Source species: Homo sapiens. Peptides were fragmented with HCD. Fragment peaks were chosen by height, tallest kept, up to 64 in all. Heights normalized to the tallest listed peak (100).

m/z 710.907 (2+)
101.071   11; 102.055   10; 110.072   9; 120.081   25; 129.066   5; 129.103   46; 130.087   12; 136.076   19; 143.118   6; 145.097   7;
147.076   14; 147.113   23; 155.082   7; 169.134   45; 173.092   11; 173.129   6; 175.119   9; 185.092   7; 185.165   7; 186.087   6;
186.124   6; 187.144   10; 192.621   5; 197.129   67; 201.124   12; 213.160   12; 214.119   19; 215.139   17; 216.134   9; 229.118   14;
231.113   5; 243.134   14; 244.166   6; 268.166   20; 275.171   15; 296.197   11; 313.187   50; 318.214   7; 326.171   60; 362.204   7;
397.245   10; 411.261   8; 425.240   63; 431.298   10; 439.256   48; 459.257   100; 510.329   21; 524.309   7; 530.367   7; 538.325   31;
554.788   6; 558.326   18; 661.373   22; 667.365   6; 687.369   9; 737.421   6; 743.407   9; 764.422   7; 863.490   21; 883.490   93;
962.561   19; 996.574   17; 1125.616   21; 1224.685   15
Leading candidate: VPVELPVEVPSKQ
P(correct): 0.99
Modifications: none
Chemical formula: C65H109N15O20
Monoisotopic mass: 1419.7973 Da
Share of listed intensity explained: 71%
Protein's organism: Homo sapiens
Neutral mass: 1419.799 Da
Order not shown by the fragments: P6-V7
Fragment matches:
101.071   11 = imm Q; 102.055   10 = imm E; 110.072   9 = n/a; 120.081   25 = n/a; 129.066   5 = y1-18; 129.103   46 = n/a; 130.087   12 = n/a; 136.076   19 = n/a; 143.118   6 = n/a; 145.097   7 = n/a;
147.076   14 = y1; 147.113   23 = n/a; 155.082   7 = n/a; 169.134   45 = a2; 173.092   11 = n/a; 173.129   6 = n/a; 175.119   9 = n/a; 185.092   7 = PS internal; 185.165   7 = n/a; 186.087   6 = n/a;
186.124   6 = n/a; 187.144   10 = n/a; 192.621   5 = n/a; 197.129   67 = b2; 201.124   12 = VE-28 internal; 213.160   12 = n/a; 214.119   19 = n/a; 215.139   17 = EL-28 internal; 216.134   9 = SK internal; 229.118   14 = VE internal;
231.113   5 = n/a; 243.134   14 = EL internal; 244.166   6 = n/a; 268.166   20 = n/a; 275.171   15 = y2; 296.197   11 = b3; 313.187   50 = PSK internal; 318.214   7 = n/a; 326.171   60 = PVE internal; 362.204   7 = y3;
397.245   10 = a4; 411.261   8 = n/a; 425.240   63 = b4; 431.298   10 = n/a; 439.256   48 = PVEL internal; 459.257   100 = y4; 510.329   21 = a5; 524.309   7 = n/a; 530.367   7 = n/a; 538.325   31 = b5;
554.788   6 = n/a; 558.326   18 = y5; 661.373   22 = y12^2; 667.365   6 = n/a; 687.369   9 = y6; 737.421   6 = n/a; 743.407   9 = n/a; 764.422   7 = n/a; 863.490   21 = b8; 883.490   93 = y8;
962.561   19 = b9; 996.574   17 = y9; 1125.616   21 = y10; 1224.685   15 = y11